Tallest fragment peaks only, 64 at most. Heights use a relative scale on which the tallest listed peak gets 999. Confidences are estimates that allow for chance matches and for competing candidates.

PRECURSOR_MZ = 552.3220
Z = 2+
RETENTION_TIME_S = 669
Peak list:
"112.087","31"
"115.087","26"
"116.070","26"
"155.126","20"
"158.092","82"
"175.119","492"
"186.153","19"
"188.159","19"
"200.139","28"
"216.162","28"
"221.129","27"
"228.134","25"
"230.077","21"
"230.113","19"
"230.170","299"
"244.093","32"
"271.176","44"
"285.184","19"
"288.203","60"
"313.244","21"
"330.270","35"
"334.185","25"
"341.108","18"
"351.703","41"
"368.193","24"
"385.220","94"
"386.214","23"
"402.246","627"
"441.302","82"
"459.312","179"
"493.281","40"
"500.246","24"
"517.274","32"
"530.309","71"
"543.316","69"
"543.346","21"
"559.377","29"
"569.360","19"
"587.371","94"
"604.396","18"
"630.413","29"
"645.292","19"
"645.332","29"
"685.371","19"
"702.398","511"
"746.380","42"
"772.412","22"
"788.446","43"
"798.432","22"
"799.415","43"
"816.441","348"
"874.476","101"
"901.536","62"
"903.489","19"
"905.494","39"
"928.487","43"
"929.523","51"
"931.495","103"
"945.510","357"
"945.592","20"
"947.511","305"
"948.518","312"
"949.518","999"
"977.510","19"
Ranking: {"(tmt)-KTQDNIR": "high, 90%"}
Mods: a TMT 6/10/11-plex tag on the N-terminus
Chemical formula: C43[13C]4H83N14[15N]O15
Error: -0.3 ppm
Matched intensity: 56%
From protein: Acyl-coenzyme A synthetase ACSM2, mitochondrial (Acsm2, Q8K0L3)
Protein positions: 433-439
Identified fragments:
y_3: 402.25
b_4: 702.40
y_1: 175.12
b_5: 816.44
tag ion: 230.17
b_2: 459.31
y_3-NH3: 385.22
b_3: 587.37
y_1-NH3: 158.09
b_2-H2O: 441.30
precursor-H2O^2: 543.32
a_6: 901.54
y_2: 288.20
b_6: 929.52
y_2-NH3: 271.18
b_5-NH3: 799.42
a_5: 788.45
y_6: 746.38
b_4^2: 351.70
a_1: 330.27
y_4: 517.27
internal QD: 244.09
imm(R-NH3): 112.09
a_3: 559.38
y_5: 645.33
internal NI-CO: 200.14
internal NI: 228.13
y_4-NH3: 500.25
b_5-H2O: 798.43
internal DN: 230.08
b_3-H2O: 569.36
b_4-NH3: 685.37
internal TQ: 230.11

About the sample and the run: Sample species: Mus musculus. Sample details: strain: C57BL/6N; sex: male and female mixed in TMT set. The protease here was trypsin. Instrument: Orbitrap Exploris 240 (fragmentation by HCD).